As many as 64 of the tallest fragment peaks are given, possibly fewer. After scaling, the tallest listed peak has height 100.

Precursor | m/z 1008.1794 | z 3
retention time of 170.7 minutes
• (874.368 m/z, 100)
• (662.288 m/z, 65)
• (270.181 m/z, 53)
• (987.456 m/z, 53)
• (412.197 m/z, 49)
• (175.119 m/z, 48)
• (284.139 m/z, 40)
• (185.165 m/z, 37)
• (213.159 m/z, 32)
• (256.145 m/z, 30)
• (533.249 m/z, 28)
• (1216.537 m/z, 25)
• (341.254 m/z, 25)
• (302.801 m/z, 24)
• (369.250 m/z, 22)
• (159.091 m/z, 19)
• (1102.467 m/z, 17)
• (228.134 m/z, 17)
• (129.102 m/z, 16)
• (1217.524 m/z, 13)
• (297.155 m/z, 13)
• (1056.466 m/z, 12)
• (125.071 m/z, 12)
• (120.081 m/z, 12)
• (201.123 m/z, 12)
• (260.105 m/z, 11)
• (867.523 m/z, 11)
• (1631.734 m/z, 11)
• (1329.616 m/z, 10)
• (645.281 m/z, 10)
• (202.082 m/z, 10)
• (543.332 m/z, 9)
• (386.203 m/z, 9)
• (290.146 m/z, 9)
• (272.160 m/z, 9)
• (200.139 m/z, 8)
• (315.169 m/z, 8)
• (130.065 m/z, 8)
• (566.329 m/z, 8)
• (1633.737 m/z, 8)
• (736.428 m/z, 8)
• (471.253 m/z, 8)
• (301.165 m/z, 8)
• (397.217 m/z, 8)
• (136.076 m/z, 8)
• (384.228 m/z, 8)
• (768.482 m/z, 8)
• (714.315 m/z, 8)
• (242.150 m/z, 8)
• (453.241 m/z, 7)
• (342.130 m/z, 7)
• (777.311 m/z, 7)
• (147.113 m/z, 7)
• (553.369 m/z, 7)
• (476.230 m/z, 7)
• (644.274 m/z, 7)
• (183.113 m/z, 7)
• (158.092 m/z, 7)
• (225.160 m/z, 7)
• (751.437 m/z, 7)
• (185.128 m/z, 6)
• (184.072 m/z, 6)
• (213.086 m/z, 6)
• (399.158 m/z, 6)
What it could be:
1. VIGVINSIALPWQTNSLNDLPDEGWDR (99%)
PTMs: none | Formula: C135H208N36O43 | Monoisotopic mass: 3021.5196 Da | Precursor error: -1.1 ppm | Intensity explained: 77% | Species: Proteus mirabilis | Precursor neutral mass: 3021.516 Da | Stretches of unproven order: V1-I2, I5-A9, L10-Q13, T14-S16
Peak identities:
| m/z | ion |
|---|---|
| 158.092 | y1-NH3 |
| 159.091 | Imm-W |
| 175.119 | y1 |
| 183.113 | internal SI-H2O |
| 184.072 | internal NS-H2O |
| 185.128 | internal IA |
| 185.165 | a2 |
| 200.139 | internal IN-CO |
| 201.123 | internal SI |
| 202.082 | internal NS |
| 213.086 | internal PD |
| 213.159 | b2 |
| 228.134 | internal IN |
| 256.145 | internal PW-CO |
| 270.181 | b3 |
| 272.160 | internal SIA |
| 284.139 | internal PW |
| 290.146 | y2 |
| 297.155 | internal INS-H2O |
| 315.169 | internal INS |
| 341.254 | a4 |
| 342.130 | internal PDE |
| 369.250 | b4 |
| 386.203 | internal NSIA |
| 412.197 | internal PWQ |
| 476.230 | y3 |
| 533.249 | y4 |
| 644.274 | y5-H2O |
| 662.288 | y5 |
| 714.315 | internal PWQTNS |
| 777.311 | y6 |
| 867.523 | b9 |
| 874.368 | y7 |
| 987.456 | y8 |
| 1102.467 | y9 |
| 1216.537 | y10 |
| 1329.616 | y11 |
| 1631.734 | y14 |

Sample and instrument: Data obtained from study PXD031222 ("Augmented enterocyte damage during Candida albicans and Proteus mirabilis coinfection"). Species in the dataset: Candida albicans and Proteus mirabilis HI4320. The study asks why coinfection of enterocytes with Candida albicans and Proteus mirabilis causes more host cell damage than either microbe alone. For proteomics, P. mirabilis was grown in plain cell culture medium (KBM) or in Candida-conditioned KBM (CCM) for 5 h. Bacterial pellets (proteome) and supernatants (secretome) were analysed to compare hemolysin HpmA abundance. The sample: strain: HI4320; medium: KBM cell culture medium; treatment: none (unconditioned medium); time: 5 h. Protein cleavage by trypsin. The mass spectrometer used for acquisition was Q Exactive HF.